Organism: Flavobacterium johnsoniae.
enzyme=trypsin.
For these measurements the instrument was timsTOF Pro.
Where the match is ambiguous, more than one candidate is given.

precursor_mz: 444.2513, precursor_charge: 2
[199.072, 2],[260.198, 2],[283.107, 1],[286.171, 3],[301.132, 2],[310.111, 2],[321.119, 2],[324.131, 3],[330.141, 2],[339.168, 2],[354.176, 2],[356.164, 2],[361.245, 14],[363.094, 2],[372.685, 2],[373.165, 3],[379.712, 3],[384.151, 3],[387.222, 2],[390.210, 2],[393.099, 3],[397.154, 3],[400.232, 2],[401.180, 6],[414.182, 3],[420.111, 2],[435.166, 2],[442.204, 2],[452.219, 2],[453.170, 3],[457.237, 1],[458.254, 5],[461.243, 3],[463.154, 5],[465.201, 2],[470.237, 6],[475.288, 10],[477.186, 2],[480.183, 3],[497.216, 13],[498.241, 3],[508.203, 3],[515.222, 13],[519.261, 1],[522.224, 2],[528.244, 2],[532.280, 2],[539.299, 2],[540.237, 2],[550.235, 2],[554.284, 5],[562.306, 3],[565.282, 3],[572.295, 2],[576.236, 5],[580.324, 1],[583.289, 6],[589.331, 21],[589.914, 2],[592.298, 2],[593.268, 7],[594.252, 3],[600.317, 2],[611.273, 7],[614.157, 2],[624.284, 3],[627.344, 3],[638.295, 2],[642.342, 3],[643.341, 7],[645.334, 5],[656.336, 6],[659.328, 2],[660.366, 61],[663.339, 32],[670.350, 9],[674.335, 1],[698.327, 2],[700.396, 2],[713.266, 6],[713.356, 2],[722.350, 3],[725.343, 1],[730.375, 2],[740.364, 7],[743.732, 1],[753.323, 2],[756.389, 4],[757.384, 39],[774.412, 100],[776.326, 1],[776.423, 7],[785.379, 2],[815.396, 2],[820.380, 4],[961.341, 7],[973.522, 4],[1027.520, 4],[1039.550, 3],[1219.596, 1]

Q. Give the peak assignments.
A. 260.198 (y2 +LK), 361.245 (y3 +T), 475.288 (y4 +N), 589.331 (y5 +N), 660.366 (y6 +A), 774.412 (y7 +N), 643.341 (y6-NH3), 757.384 (y7-NH3), 611.273 (b6-NH3), 330.141 (internal NNT), 401.180 (internal ANNT)

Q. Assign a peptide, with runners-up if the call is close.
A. INANNTLK, probability 99%

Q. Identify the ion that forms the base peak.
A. Assignment for m/z 774.412: y7, i.e. the last 7 residues (NANNTLK), charge 1+.

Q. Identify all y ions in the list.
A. y2, y3, y4, y5, y6 and y7.

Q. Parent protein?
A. Iron complex outermembrane recepter protein (SAMN05444388_10372, A0A1M5KGD8), residues 268 to 275.

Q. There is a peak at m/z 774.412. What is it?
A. m/z 774.412 is labelled y7, which refers to the last 7 residues (NANNTLK), charge 1+.